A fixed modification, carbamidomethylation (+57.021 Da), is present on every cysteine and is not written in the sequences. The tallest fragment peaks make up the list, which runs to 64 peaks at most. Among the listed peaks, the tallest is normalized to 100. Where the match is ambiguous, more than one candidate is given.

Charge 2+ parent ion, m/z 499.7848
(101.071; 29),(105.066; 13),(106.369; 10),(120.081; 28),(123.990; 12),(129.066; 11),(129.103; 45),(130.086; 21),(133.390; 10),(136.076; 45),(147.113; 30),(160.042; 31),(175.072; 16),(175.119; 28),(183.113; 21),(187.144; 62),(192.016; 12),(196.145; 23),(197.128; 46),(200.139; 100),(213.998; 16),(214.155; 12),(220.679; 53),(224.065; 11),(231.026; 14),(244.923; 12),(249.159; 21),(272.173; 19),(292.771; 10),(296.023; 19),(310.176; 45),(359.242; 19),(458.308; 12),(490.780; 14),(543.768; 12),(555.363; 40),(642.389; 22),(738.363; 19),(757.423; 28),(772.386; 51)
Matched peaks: [(101.071, "a1"), (175.119, "y1"), (214.155, "a2"), (359.242, "y3"), (458.308, "y4"), (490.780, "precursor-H2O^2+"), (555.363, "y5"), (642.389, "y6"), (757.423, "y7")]
Possible sequences: {"QLDSPVALR": "99%"}
Modifications: none | Molecular formula: C43H75N13O14 | Monoisotopic mass: 997.5556 Da | Error: -0.6 ppm | Bonds covered: 6 of 8 | Residues the ladder does not order: Q1-L2, A7-L8

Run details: Digestion enzyme: trypsin. Acquisition instrument: Orbitrap Fusion. The software merged each recognised isotope cluster into one peak at charge 1.